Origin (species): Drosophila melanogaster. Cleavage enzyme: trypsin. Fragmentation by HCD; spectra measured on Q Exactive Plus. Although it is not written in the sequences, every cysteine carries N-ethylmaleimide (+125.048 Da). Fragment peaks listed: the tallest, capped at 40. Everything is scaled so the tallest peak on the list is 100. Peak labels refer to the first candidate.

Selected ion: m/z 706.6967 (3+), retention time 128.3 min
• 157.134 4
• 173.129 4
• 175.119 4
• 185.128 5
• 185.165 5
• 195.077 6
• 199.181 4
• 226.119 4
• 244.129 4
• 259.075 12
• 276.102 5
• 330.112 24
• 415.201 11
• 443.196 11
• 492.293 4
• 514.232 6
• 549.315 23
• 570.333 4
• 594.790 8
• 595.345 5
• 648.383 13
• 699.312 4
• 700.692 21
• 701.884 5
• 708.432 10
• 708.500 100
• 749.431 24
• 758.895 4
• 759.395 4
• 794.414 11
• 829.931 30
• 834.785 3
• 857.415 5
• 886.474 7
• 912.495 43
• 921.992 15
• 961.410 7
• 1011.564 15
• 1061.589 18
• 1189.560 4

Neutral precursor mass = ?
First m/z − 1.00728, then × 3: 2117.068 Da.

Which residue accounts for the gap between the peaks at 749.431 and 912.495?
Delta = 163.064; match: tyrosine (Y) (residue mass 163.063).

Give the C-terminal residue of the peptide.
R, arginine.

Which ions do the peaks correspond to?
y1 = 175.119 | y4 = 492.293 | y5 = 549.315 | y6 = 648.383 | y7 = 749.431 | y8 = 912.495 | y9 = 1011.564 | y10^2 = 570.333 | y13^2 = 758.895 | y14^2 = 794.414 | y15^2 = 829.931 | y16^2 = 886.474 | y17^2 = 921.992 | b2 = 276.102 | b2-NH3 = 259.075 | b3-NH3 = 330.112 | b4-NH3 = 443.196 | b5-NH3 = 514.232 | b7-H2O = 699.312 | b9-H2O = 961.410 | b11-NH3 = 1189.560 | b11-H2O^2 = 594.790 | parent-H2O^3 = 700.692 | int AI-CO = 157.134 | int AI = 185.128 | int DK = 244.129 | y13^2 13C = 759.395

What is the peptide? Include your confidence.
#1 QM(ox)AIAADFDKVYTVGAVFR (secure)

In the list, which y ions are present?
y1, y4, y5, y6, y7, y8, y9, y10, y13, y14, y15, y16 and y17.

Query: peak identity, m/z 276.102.
m/z 276.102 corresponds to b2, i.e. the first 2 residues (QM), charge 1+.